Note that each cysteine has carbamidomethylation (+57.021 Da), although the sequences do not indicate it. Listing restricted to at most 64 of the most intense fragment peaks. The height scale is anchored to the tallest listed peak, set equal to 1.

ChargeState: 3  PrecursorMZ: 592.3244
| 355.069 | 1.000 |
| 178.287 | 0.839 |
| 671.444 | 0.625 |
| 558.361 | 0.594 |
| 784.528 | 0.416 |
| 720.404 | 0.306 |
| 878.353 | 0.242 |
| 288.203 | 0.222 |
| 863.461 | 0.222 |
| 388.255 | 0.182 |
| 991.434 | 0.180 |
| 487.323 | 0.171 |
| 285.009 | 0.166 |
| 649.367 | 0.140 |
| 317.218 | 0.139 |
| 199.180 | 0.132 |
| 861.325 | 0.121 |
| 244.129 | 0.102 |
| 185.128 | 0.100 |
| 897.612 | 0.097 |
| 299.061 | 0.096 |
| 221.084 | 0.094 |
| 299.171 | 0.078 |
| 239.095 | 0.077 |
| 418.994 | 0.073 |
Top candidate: LDNGEYDAIILAVAGLK
P(correct): 90%
Chemical formula: C80H131N19O26 | Calculated monoisotopic mass: 1773.9513 Da | Share of listed intensity explained: 46% | Source protein: Porphobilinogen deaminase (hemC, Q8XAP3) | Precursor neutral mass: 1773.951 Da | Residues the ladder does not order: L1-A8, G15-K17
Ions assigned: 671.444: y7; 558.361: y6; 784.528: y8; 878.353: b8; 388.255: y4; 991.434: b9; 487.323: y5; 317.218: y3; 861.325: b8-NH3; 185.128: internal AI; 897.612: y9; 299.171: internal AVAG

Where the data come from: Species sampled: Escherichia coli. The study develops and validates false-discovery-rate estimation for protein-protein interactions identified by crosslinking mass spectrometry in E. coli. In this dataset, complexes affinity-purified from E. coli K12 strains with endogenously SPA-tagged RpoB, NusG or YacL were crosslinked with the photoactivatable crosslinker sulfo-SDA. Crosslinked peptides were separated by size exclusion and acquired per fraction in duplicate injections to map the binding site of YacL on RNA polymerase. Recorded for this sample: run type: fraction series; strain: K12; material: affinity pull-down eluate from cell lysate; genotype: SPA-tagged nusG; treatment: anti-FLAG pull-down, bait NusG; extract: sulfo-SDA crosslinked tryptic peptides, peptide size exclusion fraction; fraction: SEC fraction 08. Digested with trypsin. The data come from Orbitrap Fusion Lumos.